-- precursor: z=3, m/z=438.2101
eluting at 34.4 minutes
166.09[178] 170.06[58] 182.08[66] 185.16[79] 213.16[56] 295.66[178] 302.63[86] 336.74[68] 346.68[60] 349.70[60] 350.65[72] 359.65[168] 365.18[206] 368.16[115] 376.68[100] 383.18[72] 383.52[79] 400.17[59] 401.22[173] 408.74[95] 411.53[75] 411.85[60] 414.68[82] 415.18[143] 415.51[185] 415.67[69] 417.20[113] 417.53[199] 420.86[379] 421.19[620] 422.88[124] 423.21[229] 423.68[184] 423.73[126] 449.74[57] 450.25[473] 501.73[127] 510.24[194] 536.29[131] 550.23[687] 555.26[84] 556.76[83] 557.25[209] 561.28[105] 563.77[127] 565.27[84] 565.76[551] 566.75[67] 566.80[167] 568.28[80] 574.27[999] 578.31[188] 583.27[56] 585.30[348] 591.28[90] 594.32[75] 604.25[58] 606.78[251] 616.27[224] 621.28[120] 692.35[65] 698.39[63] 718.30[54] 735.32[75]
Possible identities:
1. WRYDNQRQF - confident
Modifications: none; Mass error: -1.8 ppm; Share of listed intensity explained: 39%; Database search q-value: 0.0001; Protein match: Neutrophil collagenase (MMP8, P22894); Order not fixed by the main ion series: R2-D4
Annotated peaks: 166.09 (y1) | 302.63 (b4-NH3²⁺) | 346.68 (y5²⁺) | 359.65 (b5-NH3²⁺) | 368.16 (b5²⁺) | 423.68 (b6-NH3²⁺) | 450.25 (y3) | 501.73 (b7-NH3²⁺) | 510.24 (b7²⁺) | 555.26 (y8-NH3²⁺) | 561.28 (y4-NH3) | 563.77 (y8²⁺) | 565.27 (b8-H2O²⁺) | 565.76 (b8-NH3²⁺) | 574.27 (b8²⁺) | 578.31 (y4) | 604.25 (b4-NH3) | 621.28 (b4) | 692.35 (y5) | 718.30 (b5-NH3) | 735.32 (b5)

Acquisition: The sample was sourced from Homo sapiens. The sample: material: CD34-enriched hematopoietic progenitor cells from mobilized blood; clinical group: benign (no hematological malignancy); extract: HLA class I peptides (W6/32 immunoaffinity); method: nano-LC-MS/MS, Orbitrap Fusion Lumos, CID, positive. Digestion enzyme: none used. Peptide fragmentation: CID.